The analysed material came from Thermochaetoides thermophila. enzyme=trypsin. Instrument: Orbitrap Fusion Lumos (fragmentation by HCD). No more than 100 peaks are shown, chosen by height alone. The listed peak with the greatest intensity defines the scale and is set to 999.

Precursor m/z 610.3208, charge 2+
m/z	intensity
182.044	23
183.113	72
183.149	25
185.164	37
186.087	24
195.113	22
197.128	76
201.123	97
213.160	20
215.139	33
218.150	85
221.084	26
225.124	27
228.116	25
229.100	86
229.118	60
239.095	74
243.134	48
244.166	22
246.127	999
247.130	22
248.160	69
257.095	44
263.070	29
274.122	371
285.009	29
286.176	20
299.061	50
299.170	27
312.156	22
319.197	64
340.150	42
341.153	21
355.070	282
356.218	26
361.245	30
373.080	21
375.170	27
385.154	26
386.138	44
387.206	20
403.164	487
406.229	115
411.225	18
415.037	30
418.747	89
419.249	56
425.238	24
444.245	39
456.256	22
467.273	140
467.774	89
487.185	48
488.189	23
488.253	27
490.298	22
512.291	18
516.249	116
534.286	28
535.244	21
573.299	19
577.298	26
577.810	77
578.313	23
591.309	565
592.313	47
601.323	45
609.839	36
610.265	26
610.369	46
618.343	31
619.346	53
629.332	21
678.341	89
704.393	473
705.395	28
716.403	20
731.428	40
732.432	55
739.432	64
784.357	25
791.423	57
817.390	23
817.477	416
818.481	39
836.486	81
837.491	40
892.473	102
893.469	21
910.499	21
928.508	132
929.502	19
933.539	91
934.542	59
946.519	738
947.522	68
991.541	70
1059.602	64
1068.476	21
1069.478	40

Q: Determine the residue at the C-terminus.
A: Lysine (K)

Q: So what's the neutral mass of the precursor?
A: Neutral mass = 2 × (m/z − 1.00728) = 1218.627 Da.

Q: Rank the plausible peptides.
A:
#1 C[Carbamidomethyl]LELLGQSTAK 99%

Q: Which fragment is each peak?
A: internal GQ = 186.087, y2-NH3 = 201.123, internal LE-CO = 215.139, y2 = 218.150, internal LE-H2O = 225.124, internal LE = 243.134, a2 = 246.127, a2 iso1 = 247.130, b2 = 274.122, internal LGQ = 299.170, y3 = 319.197, internal LEL = 356.218, a3 = 375.170, b3-H2O = 385.154, b3 = 403.164, y4 = 406.229, a4 = 488.253, b4 = 516.249, y5 = 534.286, y6-H2O = 573.299, y6 = 591.309, y6 iso1 = 592.313, b5 = 629.332, y7 = 704.393, y7 iso1 = 705.395, y8 = 817.477, y8 iso1 = 818.481, y9-H2O = 928.508, y9 = 946.519, y9 iso1 = 947.522, y10 = 1059.602
Likely interfering peptide: TALPPPVVPEAK (2+), giving b3 = 286.176, y4 = 444.245, y7 = 739.432, y8 = 836.486, y9 = 933.539